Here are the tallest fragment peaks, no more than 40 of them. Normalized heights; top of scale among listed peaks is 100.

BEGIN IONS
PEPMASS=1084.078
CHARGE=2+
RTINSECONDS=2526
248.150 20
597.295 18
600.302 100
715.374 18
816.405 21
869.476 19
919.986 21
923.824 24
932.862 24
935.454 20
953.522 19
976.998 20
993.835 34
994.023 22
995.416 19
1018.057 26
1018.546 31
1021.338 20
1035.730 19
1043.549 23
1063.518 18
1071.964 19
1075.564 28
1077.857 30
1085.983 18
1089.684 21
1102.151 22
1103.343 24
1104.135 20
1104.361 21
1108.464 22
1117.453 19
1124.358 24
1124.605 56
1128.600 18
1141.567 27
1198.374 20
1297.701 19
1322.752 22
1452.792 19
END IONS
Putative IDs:
  PFVELETNLPASRIPAGLEN	0.90
Modified residues: none | Elemental formula: C97H155N25O31 | Theoretical neutral mass: 2166.1321 Da | Explained intensity: 33% | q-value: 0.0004 | Neutral mass: 2166.141 Da | Stretches of unproven order: P1-E6, N8-L9, P10-S12, R13-I14, P15-L18
Peak identities:
- y6, 600.30
- y8, 869.48
- y11, 1124.61
- y14, 1452.79
- b6, 715.37
- b7, 816.41
- b9, 1043.55
- b18^2, 953.52
- b19^2, 1018.06
- p-NH3^2, 1075.56

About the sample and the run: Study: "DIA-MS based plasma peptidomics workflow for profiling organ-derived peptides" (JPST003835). Organism: Mus musculus. Digestion protocol: none (no protease). Mass spectrometer used: timsTOF HT.